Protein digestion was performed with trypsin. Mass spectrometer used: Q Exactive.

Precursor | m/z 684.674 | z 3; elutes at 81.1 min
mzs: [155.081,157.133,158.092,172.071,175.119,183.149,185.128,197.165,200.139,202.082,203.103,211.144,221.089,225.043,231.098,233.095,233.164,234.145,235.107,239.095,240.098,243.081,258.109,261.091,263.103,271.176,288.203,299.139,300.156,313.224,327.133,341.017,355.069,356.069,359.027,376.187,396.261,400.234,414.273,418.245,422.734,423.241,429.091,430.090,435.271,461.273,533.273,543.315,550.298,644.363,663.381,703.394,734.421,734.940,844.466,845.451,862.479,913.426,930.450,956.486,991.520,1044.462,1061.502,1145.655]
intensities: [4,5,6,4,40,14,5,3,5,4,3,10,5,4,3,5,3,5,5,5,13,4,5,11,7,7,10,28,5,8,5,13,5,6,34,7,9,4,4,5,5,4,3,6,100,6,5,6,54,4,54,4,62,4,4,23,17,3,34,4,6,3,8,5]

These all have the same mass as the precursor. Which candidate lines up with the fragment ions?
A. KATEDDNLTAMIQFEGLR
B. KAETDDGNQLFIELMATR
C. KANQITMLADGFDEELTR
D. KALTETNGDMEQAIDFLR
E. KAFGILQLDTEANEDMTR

The answer is D.

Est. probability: 0.99
Fragment matches: {"157.13": "int AL-CO", "158.09": "y1-NH3", "172.07": "int NG", "175.12": "y1", "185.13": "int AL", "200.14": "b2", "203.10": "int TE-CO", "231.10": "int TE", "233.10": "int ME-CO", "235.11": "int DF-CO", "240.10": "int EQ-H2O", "243.08": "int ME-H2O", "258.11": "int EQ", "261.09": "int ME", "263.10": "int DF", "271.18": "y2-NH3", "288.20": "y2", "300.16": "int AID", "313.22": "b3", "376.19": "int IDF", "396.26": "b4-H2O", "414.27": "b4", "418.25": "y3-NH3", "422.73": "y7-H2O++", "435.27": "y3", "533.27": "y4-NH3", "543.32": "b5", "550.30": "y4", "644.36": "b6", "663.38": "y5", "734.42": "y6", "844.47": "y7-H2O", "845.45": "y7-NH3", "862.48": "y7", "913.43": "b9-NH3", "930.45": "b9", "991.52": "y8", "1044.46": "b10-NH3", "1061.50": "b10"}